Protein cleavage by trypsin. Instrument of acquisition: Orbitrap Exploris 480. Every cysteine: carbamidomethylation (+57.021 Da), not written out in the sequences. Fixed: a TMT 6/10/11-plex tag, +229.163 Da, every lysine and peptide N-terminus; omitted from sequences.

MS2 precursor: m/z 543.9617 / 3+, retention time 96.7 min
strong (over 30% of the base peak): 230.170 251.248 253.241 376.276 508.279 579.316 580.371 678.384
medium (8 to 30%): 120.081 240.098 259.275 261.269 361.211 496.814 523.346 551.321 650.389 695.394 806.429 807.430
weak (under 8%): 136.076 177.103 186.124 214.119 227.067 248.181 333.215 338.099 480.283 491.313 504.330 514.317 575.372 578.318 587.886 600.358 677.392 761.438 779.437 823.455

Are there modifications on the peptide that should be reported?
No reportable modification.

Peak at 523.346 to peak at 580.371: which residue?
Here the gap is 57.025, a match for glycine (G) with its residue mass of 57.021.

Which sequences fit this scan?
MFAVEQDGFK
Confidence: very high, 99%

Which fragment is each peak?
579.32 (b3); 376.28 (y1); 508.28 (b2); 678.38 (b4); 580.37 (y3); 230.17 (whole tag); 120.08 (immonium F); 695.39 (y4); 361.21 (b1); 807.43 (b5); 551.32 (a3); 523.35 (y2); 650.39 (a4); 806.43 (y5-17); 480.28 (a2); 333.22 (a1); 823.46 (y5); 779.44 (a5)

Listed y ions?
y1, y2, y3, y4 and y5.

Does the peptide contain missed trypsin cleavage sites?
None.